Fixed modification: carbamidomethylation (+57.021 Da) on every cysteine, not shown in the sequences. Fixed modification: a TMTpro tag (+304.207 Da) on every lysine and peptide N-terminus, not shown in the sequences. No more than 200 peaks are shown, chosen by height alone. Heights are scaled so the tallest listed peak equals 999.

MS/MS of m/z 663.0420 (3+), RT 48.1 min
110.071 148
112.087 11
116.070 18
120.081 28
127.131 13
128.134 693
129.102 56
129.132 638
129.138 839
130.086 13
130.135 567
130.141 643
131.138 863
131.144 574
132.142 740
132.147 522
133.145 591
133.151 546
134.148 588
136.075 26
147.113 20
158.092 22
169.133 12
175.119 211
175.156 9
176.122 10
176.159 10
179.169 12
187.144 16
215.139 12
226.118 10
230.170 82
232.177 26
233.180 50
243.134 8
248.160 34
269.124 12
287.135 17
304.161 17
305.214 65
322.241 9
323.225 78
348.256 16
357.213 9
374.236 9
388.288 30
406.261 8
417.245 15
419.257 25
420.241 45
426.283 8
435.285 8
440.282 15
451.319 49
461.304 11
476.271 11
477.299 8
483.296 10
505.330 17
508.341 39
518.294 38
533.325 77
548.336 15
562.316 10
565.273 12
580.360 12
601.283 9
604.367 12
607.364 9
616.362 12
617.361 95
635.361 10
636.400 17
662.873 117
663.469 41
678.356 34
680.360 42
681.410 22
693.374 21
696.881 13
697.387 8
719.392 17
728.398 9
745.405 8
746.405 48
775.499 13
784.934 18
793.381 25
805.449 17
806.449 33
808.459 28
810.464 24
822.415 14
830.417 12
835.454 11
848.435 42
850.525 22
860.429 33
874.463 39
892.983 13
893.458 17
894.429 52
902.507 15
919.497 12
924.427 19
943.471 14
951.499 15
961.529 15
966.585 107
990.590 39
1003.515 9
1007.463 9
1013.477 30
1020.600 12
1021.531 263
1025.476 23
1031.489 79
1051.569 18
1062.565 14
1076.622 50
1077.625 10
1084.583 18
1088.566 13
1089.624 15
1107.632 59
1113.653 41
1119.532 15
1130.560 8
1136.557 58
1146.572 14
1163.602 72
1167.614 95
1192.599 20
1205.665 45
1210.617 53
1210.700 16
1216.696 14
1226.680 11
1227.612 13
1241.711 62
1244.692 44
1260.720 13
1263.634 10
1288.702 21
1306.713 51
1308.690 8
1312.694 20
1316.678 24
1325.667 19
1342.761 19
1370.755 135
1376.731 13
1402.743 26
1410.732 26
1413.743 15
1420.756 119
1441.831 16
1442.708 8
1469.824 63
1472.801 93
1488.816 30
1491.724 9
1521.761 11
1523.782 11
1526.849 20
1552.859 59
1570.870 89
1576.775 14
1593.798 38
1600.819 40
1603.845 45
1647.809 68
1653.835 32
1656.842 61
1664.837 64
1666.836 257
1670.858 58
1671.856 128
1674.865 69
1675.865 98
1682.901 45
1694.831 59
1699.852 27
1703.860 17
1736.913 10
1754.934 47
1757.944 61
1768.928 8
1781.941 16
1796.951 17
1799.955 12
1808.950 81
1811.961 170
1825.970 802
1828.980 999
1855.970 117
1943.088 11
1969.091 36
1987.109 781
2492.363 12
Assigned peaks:
175.12: y1
304.16: y2
417.25: y3
518.29: y4
617.36: y5
746.41: y6
874.46: y7
1021.53: y8
1136.56: y9
784.93: y10++
419.26: b1
426.28: b2++
966.59: b3
1113.65: b4
1241.71: b5
1370.76: b6
1469.82: b7
1570.87: b8
158.09: y1-NH3
287.14: y2-NH3
728.40: y6-H2O
1003.52: y8-H2O
1119.53: y9-NH3
1552.86: b8-H2O
1342.76: a6
1441.83: a7
1987.11: p
112.09: R-NH3 immonium
120.08: F immonium
305.21: cleaved tag
127.13: tag reporter
128.13: tag reporter
129.13: tag reporter
129.14: tag reporter
130.14: tag reporter
130.14: tag reporter
131.14: tag reporter
131.14: tag reporter
132.14: tag reporter
132.15: tag reporter
133.15: tag reporter
133.15: tag reporter
134.15: tag reporter
176.12: y1 M+1
Peptide candidates:
- NKDFQEVTLER [99%]
PTMs: only the fixed ones | Formula: C75[13C]14H145N19[15N]4O27 | Monoisotopic mass: 1986.1031 Da | Error: +0.5 ppm | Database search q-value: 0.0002 | From protein: Cytosolic iron-sulfur assembly component 3 (Ciao3, Q5BK18) | Species: Rattus norvegicus | Residues whose order the peaks leave open: none

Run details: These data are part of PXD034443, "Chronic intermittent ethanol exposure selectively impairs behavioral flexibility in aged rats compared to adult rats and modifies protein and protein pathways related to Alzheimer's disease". Sample source (organism): Rattus norvegicus. The protein sample was treated with trypsin for digestion. MS/MS acquired on Q Exactive HF.